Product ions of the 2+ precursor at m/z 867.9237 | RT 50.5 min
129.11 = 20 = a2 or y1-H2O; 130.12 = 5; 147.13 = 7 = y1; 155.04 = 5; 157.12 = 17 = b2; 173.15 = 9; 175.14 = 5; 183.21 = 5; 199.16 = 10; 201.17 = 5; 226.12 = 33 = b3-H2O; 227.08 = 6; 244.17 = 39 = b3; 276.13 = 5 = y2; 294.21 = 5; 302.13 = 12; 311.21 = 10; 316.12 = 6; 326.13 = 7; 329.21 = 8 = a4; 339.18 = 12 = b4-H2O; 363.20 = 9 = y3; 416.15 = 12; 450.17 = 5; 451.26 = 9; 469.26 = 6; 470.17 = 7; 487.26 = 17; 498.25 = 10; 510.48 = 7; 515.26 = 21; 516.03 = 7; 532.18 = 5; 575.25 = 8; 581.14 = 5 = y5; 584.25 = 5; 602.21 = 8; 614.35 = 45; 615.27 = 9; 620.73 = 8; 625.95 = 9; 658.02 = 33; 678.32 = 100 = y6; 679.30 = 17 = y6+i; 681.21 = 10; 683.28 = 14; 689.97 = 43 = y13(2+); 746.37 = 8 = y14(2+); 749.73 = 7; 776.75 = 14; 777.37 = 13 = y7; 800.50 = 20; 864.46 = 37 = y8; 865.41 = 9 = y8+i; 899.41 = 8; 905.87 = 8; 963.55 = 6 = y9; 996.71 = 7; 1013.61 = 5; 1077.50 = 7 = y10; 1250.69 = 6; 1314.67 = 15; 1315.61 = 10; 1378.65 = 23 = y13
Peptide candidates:
  GVSLPGM[Oxidation]NVSVPAM[Oxidation]SEK, firm
Elemental formula: C72H123N19O26S2 | Monoisotopic mass: 1733.8328 Da | Error: +0.0 ppm | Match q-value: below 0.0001 | From protein: Pyruvate kinase (pyk, I7GAS3) | Organism: Mycolicibacterium smegmatis | Measured neutral mass: 1733.833 Da | Stretches of unproven order: G1-V2, P5-M7, A13-M14

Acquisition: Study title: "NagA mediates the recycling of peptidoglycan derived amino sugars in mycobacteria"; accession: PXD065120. The sample under study is from Mycolicibacterium smegmatis. Conditions of this sample: material: whole cells; medium: Middlebrook 7H9; time: mid-exponential phase (OD600 0.8); genotype: nagA deletion mutant. Peptides were generated by digestion with trypsin. For these measurements the instrument was Orbitrap Fusion. Fragments were measured at unit resolution, so match them within 0.5 m/z.